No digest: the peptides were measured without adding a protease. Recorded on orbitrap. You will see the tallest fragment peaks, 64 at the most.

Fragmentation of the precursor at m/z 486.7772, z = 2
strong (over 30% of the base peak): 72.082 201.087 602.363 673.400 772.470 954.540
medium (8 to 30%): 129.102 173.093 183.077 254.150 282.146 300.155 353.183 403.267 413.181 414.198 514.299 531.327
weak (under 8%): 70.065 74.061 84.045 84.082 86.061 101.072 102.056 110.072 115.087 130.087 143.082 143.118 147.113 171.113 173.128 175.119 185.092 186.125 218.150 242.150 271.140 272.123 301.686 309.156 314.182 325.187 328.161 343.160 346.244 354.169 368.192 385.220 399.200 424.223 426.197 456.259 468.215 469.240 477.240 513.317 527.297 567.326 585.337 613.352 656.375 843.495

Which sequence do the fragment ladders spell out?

Precursor m/z 486.7772 at 2+ works out to 971.540 Da neutral mass.

For the y series, read from the C-terminus and start from water plus a proton (19.018):
y1 147.113: +128.095 = K
y2 218.150: +71.037 = A
y3 346.244: +128.094 = K
y4 403.267: +57.023 = G
y5 531.327: +128.060 = Q
y6 602.363: +71.036 = A
y7 673.400: +71.037 = A
y8 772.470: +99.070 = V
Mass difference, last y ion to MH+: 200.08 = a gap that may be A + E, or C + P (this step gives no order)

b ladder from the N-terminus, baseline proton = 1.007:
b2 201.087: +200.080 = a gap that may be A + E, or C + P (this step gives no order)
b3 300.155: +99.068 = V

So far the sequence reads [gap 200.080]VAAQGKAK, with masses in place of the unread parts.

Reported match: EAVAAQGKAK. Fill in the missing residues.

EA weighs 200.080, for the gap of 200.080.
Peptide mass: 971.540 Da (calculated).

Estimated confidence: very high
Peak identities:
| m/z | ion |
|---|---|
| 147.113 | y1 |
| 218.150 | y2 |
| 346.244 | y3 |
| 403.267 | y4 |
| 531.327 | y5 |
| 602.363 | y6 |
| 301.686 | y6^2+ |
| 673.400 | y7 |
| 772.470 | y8 |
| 201.087 | b2 |
| 300.155 | b3 |
| 129.102 | y1-H2O |
| 130.087 | y1-NH3 |
| 514.299 | y5-NH3 |
| 585.337 | y6-NH3 |
| 656.375 | y7-NH3 |
| 183.077 | b2-H2O |
| 282.146 | b3-H2O |
| 353.183 | b4-H2O |
| 424.223 | b5-H2O |
| 102.056 | a1 |
| 173.093 | a2 |
| 115.087 | int(AA-CO) |
| 143.082 | int(AA) |
| 143.118 | int(AV-CO) |
| 171.113 | int(AV) |
| 186.125 | int(GK) |
| 242.150 | int(AVA) |
| 271.140 | int(AAQ) |
| 314.182 | int(QGK) |
| 328.161 | int(AAQG) |
| 385.220 | int(AQGK) |
| 72.082 | imm(V) |
| 84.045 | imm(E-H2O) |
| 84.082 | imm(K-NH3) |
| 101.072 | imm(Q) |